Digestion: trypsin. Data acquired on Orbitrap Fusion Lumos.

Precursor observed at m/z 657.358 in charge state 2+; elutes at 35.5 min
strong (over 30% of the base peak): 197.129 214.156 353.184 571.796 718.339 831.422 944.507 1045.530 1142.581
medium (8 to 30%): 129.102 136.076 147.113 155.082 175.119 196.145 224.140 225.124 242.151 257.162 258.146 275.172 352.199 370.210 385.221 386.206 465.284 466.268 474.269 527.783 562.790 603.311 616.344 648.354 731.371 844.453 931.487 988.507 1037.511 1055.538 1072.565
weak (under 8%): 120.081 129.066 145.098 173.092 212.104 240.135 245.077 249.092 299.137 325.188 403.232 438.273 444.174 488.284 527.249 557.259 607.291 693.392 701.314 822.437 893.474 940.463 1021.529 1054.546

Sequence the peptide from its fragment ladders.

Neutral mass 1312.701 Da (precursor m/z 657.358, 2+).

Reading from the C-terminal end, the y series starts at water plus a proton (19.018):
y1 147.113: +128.095 = K
y2 275.172: +128.059 = Q
y3 403.232: +128.060 = Q
y4 474.269: +71.037 = A
y5 603.311: +129.042 = E
y6 718.339: +115.028 = D
y7 831.422: +113.083 = L/I
y8 944.507: +113.085 = L/I
y9 1072.565: +128.058 = Q
Last y -> MH+ (whole peptide): 241.14 = a gap, perhaps L/I + Q

b ions, from the N-terminus, starting at a proton (1.007):
b2 242.151: +241.144 = a gap, perhaps L/I + Q
b3 370.210: +128.059 = Q

These steps get as far as (241.144 Da)QLLDEAQQK, leaving the gaps open. Mass does not tell L from I, so L stands for either.

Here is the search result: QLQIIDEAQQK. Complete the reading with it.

QL accounts for the 241.144 gap (calc. 241.143).
The peptide's calculated mass is 1312.699 Da.

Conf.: 99%
Peak assignments: 147.113: y1; 275.172: y2; 403.232: y3; 474.269: y4; 603.311: y5; 718.339: y6; 831.422: y7; 944.507: y8; 1072.565: y9; 242.151: b2; 370.210: b3; 129.102: y1-H2O; 257.162: y2-H2O; 258.146: y2-NH3; 385.221: y3-H2O; 386.206: y3-NH3; 701.314: y6-NH3; 1055.538: y9-NH3; 527.783: y9-H2O 2+; 224.140: b2-H2O; 225.124: b2-NH3; 352.199: b3-H2O; 353.184: b3-NH3; 465.284: b4-H2O; 466.268: b4-NH3; 693.392: b6-H2O; 822.437: b7-H2O; 893.474: b8-H2O; 1021.529: b9-H2O; 214.156: a2; 648.354: precursor-H2O 2+; 245.077: internal DE; 444.174: internal DEAQ